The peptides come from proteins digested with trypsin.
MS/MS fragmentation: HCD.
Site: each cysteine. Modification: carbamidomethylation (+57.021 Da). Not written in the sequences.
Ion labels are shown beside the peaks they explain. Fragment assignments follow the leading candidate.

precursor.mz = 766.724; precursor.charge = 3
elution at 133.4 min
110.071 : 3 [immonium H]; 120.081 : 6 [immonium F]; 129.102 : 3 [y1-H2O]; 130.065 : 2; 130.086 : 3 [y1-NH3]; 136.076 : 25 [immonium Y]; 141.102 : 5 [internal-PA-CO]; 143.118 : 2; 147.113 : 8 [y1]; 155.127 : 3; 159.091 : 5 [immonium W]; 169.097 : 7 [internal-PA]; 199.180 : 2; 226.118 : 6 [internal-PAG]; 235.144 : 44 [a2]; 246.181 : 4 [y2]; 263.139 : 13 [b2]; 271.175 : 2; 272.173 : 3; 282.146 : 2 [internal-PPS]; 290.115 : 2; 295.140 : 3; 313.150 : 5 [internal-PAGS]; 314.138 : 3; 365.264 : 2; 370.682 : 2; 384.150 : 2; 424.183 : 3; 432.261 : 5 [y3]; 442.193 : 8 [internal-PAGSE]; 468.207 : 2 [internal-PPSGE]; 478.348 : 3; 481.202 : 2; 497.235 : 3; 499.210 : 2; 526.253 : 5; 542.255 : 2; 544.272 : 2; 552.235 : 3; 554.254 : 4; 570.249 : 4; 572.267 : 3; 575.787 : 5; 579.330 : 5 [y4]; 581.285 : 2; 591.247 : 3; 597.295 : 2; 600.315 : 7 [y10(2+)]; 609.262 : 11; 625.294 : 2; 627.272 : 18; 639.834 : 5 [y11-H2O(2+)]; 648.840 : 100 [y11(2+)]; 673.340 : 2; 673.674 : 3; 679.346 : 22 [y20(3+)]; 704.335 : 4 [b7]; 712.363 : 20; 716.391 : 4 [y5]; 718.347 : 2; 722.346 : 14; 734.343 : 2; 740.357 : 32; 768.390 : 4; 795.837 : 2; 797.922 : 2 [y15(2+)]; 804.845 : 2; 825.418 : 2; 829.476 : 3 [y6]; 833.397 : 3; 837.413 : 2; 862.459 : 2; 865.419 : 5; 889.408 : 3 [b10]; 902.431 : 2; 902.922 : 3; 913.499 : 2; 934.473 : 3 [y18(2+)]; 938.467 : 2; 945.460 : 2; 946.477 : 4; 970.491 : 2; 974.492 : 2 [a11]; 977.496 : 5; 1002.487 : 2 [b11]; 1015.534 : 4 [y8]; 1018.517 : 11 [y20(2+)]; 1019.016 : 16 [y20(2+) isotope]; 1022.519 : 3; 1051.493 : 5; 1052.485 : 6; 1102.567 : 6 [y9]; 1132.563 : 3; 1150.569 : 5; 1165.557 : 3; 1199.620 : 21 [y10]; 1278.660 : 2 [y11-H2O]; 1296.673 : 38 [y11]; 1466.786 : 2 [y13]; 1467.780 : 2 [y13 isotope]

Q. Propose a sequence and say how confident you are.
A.
1. YVPAGSEGAGLPPSGELHFWVK (confidence 0.99)